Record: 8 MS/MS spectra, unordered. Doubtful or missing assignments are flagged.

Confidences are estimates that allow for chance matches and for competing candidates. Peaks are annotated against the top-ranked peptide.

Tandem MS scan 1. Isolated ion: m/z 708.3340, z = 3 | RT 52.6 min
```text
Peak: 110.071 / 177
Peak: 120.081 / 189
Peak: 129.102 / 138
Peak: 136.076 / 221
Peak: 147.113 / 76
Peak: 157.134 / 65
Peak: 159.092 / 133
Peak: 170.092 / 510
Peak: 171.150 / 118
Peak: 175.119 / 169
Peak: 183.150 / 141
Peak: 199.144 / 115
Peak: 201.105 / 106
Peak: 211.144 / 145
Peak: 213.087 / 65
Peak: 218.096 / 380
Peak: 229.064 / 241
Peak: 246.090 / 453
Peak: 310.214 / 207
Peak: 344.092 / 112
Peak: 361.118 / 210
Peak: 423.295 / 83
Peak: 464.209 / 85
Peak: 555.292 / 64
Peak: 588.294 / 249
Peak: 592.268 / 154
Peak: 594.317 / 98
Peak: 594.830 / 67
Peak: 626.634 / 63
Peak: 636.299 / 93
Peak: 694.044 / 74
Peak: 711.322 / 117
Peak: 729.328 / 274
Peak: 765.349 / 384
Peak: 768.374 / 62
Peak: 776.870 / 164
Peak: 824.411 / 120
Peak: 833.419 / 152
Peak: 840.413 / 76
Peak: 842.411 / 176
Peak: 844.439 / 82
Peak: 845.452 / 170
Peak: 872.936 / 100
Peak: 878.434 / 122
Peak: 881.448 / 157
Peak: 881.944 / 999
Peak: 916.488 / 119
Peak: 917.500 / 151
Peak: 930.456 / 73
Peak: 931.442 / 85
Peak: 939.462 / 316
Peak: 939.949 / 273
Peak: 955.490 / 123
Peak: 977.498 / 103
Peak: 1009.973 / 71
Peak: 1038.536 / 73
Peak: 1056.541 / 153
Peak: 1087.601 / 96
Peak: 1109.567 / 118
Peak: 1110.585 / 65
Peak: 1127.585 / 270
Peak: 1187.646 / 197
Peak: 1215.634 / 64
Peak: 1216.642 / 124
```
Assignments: 175.119: y1; 464.209: y4; 592.268: y5; 729.328: y6; 842.411: y7; 955.490: y8; 1056.541: y9; 1127.585: y10; 776.870: y14²⁺; 833.419: y15²⁺; 881.944: y16²⁺; 588.294: y16³⁺; 939.462: y17²⁺; 626.634: y17³⁺; 246.090: b2; 361.118: b3; 711.322: y6-H2O; 824.411: y7-H2O; 1038.536: y9-H2O; 1109.567: y10-H2O; 555.292: y10-H2O²⁺; 872.936: y16-H2O²⁺; 930.456: y17-H2O²⁺; 229.064: b2-NH3; 344.092: b3-NH3; 218.096: a2; 183.150: int PL-CO; 211.144: int PL; 213.087: int DP; 636.299: int PLN(-nh3)DNV; 110.071: imm. H
Putative peptide: NMDPLN(-nh3)DNVATLLHQSSDR
Assignment confidence: 0.35
Close rivals: NMDPLNDN(-nh3)VATLLHQSSDR, 0.35

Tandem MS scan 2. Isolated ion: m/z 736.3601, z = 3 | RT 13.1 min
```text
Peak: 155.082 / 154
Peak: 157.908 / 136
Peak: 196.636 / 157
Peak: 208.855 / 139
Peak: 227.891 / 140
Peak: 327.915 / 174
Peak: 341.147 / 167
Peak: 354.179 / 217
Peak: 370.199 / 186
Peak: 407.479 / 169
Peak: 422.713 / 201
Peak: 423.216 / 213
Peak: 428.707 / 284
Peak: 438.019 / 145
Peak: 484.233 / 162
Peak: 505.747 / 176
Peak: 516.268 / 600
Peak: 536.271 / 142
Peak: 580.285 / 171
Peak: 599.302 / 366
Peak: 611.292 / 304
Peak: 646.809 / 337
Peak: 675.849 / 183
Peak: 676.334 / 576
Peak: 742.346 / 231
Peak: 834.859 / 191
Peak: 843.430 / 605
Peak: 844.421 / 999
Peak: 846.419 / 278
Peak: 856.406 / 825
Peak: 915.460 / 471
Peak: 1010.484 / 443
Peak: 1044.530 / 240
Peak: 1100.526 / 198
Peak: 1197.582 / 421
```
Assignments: 844.421: y7; 422.713: y7²⁺; 915.460: y8; 1100.526: y11; 1197.582: y12; 599.302: y12²⁺; 676.334: y14²⁺; 846.419: y17²⁺; 516.268: b4; 856.406: b7; 428.707: b7²⁺; 1010.484: b9; 505.747: b9²⁺; 611.292: b12²⁺; 646.809: b13²⁺; 370.199: b3-H2O; 155.082: int PG; 341.147: int PEN; 354.179: int PGGAA; 423.216: y7²⁺+i
Putative peptide: HHLQPENPGPGGAAPSLEQN(deam)R
Assignment confidence: 0.60
Close rivals: HHLQPENPGPGGAAPSLEQ(deam)NR, 0.25
Protein: Ribosomal RNA processing protein 1 homolog B (RRP1B, Q14684); Residues: 407-427

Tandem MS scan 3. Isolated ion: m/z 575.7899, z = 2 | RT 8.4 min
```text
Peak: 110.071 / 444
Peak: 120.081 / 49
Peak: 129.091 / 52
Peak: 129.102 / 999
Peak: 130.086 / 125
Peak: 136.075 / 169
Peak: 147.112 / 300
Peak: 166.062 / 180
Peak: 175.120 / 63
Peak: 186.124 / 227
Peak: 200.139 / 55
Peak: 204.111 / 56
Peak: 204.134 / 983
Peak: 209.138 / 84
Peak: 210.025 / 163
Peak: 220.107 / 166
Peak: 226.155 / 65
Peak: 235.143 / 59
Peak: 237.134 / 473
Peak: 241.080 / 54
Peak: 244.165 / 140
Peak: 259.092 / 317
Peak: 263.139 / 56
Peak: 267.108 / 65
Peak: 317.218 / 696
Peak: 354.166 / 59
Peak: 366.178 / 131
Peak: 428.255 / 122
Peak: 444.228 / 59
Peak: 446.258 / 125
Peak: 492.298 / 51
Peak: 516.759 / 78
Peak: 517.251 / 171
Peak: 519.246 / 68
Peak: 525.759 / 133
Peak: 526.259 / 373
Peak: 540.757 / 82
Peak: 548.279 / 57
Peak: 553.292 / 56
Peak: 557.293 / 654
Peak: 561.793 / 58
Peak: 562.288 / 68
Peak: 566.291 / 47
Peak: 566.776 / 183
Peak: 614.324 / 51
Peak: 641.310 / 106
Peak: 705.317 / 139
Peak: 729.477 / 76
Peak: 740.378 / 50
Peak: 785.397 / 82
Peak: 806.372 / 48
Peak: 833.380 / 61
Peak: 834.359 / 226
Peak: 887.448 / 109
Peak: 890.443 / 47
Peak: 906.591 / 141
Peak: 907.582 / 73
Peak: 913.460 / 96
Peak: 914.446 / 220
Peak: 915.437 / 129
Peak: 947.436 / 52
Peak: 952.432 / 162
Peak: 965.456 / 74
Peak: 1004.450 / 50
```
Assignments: 147.112: y1; 204.134: y2; 317.218: y3; 446.258: y4; 785.397: y7; 914.446: y8; 526.259: y9²⁺; 237.134: b2; 366.178: b3; 705.317: b6; 834.359: b7; 947.436: b8; 129.102: y1-H2O; 130.086: y1-NH3; 186.124: y2-H2O; 428.255: y4-H2O; 557.293: y5-H2O; 517.251: y9-H2O²⁺; 209.138: a2; 566.776: precursor-H2O²⁺; 241.080: int EE-H2O; 259.092: int EE; 267.108: int HE; 110.071: imm. H
Putative peptide: VHELN(-nh3)EEIGK
Assignment confidence: 0.70
Close rivals: n/a

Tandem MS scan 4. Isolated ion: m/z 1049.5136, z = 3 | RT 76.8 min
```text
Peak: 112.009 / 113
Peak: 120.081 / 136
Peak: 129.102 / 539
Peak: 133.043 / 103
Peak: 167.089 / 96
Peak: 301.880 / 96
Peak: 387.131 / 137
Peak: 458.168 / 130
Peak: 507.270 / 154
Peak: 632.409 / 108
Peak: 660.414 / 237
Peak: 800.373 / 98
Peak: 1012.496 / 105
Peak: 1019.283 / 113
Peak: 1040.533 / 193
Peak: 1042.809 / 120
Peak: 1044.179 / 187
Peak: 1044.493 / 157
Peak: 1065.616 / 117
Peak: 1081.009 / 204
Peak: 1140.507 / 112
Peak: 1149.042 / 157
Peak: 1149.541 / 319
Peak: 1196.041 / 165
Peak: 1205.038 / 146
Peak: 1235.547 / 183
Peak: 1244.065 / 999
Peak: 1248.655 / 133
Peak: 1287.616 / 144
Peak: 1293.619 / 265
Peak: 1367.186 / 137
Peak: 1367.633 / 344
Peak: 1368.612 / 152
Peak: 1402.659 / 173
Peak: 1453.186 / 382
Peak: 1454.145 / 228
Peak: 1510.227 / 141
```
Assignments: 507.270: y5; 1081.009: y19²⁺; 1244.065: y22²⁺; 1293.619: y23²⁺; 1402.659: y25²⁺; 1453.186: y26²⁺; 660.414: b6; 1235.547: y22-NH3²⁺; 120.081: imm. F; 133.043: imm. C(cam)
Putative peptide: KITAFVPNDGC(cam)LNFIEENDEVLVAGFGR, carrying a sodium ion in place of a proton (+21.982 Da) at an undetermined site
Assignment confidence: 0.40
Close rivals: n/a

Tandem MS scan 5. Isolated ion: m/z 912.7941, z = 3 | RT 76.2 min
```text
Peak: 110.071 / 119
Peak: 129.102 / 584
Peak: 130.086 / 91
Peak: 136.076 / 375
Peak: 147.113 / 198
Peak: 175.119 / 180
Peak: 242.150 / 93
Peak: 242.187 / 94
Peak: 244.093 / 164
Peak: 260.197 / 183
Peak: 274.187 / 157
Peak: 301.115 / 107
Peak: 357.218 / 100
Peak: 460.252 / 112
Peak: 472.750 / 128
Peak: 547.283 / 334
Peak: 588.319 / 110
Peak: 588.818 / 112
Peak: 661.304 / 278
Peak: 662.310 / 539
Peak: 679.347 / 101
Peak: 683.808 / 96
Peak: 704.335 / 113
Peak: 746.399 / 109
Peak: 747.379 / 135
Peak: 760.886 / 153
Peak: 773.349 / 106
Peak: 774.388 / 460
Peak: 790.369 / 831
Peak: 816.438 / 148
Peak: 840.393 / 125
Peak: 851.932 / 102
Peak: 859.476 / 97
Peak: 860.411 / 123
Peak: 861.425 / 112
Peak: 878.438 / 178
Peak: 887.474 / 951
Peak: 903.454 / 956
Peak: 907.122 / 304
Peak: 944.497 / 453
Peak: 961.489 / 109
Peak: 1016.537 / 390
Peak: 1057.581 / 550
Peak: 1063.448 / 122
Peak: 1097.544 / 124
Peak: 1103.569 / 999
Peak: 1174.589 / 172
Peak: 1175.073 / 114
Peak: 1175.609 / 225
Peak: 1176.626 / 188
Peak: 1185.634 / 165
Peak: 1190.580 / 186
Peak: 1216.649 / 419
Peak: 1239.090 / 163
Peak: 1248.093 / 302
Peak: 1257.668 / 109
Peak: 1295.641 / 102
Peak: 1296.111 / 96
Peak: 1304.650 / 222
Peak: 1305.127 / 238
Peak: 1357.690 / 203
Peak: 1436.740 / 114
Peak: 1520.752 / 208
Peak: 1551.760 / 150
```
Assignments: none made
Putative peptide: none found

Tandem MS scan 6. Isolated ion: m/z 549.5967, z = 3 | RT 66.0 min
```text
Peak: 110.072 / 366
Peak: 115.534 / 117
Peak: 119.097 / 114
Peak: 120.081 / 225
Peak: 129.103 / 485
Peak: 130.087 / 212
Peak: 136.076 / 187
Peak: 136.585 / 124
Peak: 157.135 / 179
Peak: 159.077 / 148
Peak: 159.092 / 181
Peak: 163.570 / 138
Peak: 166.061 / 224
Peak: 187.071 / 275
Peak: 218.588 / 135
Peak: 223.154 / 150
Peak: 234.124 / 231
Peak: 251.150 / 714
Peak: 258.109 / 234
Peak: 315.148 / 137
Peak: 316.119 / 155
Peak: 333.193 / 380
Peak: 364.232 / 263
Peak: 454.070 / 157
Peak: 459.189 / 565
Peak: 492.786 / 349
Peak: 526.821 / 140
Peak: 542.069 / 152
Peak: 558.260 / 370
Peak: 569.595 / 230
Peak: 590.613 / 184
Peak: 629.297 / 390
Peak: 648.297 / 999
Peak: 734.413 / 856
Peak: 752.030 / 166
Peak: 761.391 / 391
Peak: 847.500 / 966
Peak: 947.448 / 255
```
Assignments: 333.193: y2; 648.297: y5; 761.391: y6; 947.448: y8; 459.189: b4; 558.260: b5; 629.297: b6; 129.103: y1-H2O; 130.087: y1-NH3; 258.109: int AAD; 159.092: imm. W
Putative peptide: (+26)-MATEVAADALGEEWK
Assignment confidence: 0.85
Close rivals: n/a
Bonds covered: 7 of 14; Protein: Small ribosomal subunit protein eS6 (RPS6, P62753); Residues: 32-46

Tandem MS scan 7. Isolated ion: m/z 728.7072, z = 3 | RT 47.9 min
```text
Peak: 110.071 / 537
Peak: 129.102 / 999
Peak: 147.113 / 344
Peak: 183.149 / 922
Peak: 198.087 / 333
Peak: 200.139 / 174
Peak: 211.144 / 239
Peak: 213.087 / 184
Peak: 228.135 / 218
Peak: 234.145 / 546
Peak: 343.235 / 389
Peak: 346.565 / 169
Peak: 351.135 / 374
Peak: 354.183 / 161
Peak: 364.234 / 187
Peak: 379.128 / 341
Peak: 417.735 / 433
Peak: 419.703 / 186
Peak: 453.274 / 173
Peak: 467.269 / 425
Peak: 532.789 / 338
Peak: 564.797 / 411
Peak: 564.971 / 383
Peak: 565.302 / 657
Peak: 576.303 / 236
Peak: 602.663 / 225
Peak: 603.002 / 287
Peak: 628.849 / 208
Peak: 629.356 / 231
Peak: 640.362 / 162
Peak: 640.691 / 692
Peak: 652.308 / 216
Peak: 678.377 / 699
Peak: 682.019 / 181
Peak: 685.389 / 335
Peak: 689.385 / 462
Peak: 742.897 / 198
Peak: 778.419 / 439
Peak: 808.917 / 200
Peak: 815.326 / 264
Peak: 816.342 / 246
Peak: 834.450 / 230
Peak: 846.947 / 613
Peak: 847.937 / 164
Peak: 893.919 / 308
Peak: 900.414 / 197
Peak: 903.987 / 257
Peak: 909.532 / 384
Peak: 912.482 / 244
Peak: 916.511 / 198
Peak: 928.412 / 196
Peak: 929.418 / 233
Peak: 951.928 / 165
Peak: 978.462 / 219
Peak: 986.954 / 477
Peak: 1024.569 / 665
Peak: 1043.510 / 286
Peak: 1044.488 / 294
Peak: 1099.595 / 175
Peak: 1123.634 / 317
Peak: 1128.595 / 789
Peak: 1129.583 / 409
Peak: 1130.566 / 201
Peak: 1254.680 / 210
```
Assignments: 147.113: y1; 234.145: y2; 576.303: y5; 689.385: y6; 916.511: y8; 1128.595: y10; 564.797: y10²⁺; 628.849: y11²⁺; 685.389: y12²⁺; 742.897: y13²⁺; 778.419: y14²⁺; 846.947: y15²⁺; 602.663: y16³⁺; 640.362: y17³⁺; 678.377: y18³⁺; 379.128: b3; 815.326: b7; 928.412: b8; 129.102: y1-H2O; 351.135: a3; 364.234: int ILH; 110.071: imm. H; 603.002: y16³⁺+i; 629.356: y11²⁺+i
Putative peptide: C(triox)NILHADIKPDNILVNESK
Assignment confidence: 0.85
Close rivals: n/a
Bonds covered: 14 of 18; Protein: Serine/threonine-protein kinase PRP4 homolog (PRP4K, Q13523); Residues: 809-827

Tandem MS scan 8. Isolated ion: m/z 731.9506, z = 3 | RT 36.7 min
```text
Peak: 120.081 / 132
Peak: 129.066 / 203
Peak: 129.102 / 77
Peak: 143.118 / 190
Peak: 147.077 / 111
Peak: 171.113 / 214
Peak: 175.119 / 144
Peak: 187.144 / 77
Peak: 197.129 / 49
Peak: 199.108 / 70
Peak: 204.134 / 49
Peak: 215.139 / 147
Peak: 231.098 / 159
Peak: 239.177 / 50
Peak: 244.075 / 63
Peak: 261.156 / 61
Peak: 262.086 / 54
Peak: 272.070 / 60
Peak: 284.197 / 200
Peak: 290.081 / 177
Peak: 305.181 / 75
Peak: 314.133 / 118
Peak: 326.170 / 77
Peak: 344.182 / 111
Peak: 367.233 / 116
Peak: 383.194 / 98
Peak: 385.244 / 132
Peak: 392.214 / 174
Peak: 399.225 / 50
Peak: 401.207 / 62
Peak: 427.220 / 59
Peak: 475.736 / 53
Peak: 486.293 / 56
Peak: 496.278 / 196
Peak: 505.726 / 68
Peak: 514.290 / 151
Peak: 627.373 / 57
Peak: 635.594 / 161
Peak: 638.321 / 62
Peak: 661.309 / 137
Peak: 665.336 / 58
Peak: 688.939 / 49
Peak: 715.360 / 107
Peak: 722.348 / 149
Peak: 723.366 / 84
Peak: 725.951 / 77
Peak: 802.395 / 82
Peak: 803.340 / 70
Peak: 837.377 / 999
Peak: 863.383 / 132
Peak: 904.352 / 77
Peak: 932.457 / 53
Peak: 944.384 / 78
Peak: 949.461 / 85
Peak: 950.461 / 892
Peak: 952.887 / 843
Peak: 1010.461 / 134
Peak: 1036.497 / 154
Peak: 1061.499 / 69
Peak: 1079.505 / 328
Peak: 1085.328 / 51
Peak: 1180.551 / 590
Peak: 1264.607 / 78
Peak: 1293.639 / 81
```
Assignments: 175.119: y1; 661.309: y5; 863.383: y7; 1010.461: y8; 505.726: y8²⁺; 803.340: y14²⁺; 904.352: y16²⁺; 952.887: y17²⁺; 635.594: y17³⁺; 688.939: y18³⁺; 290.081: b2; 1085.328: b10; 944.384: y17-NH3²⁺; 272.070: b2-H2O; 262.086: a2; 725.951: precursor-H2O³⁺; 120.081: imm. F
Putative peptide: EC(cam)PSDEC(cam)GAGVFMASHFDR with a sodium ion in place of a proton (+21.982 Da) (unlocalised)
Assignment confidence: 0.40
Close rivals: n/a

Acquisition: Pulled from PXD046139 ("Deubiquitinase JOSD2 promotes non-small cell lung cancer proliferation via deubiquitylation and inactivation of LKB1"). Source organism: Homo sapiens. Experimental condition: material: cell lysate affinity pull-down. Cleavage enzyme: trypsin. For these measurements the instrument was Q Exactive Plus and fragmentation was done by HCD.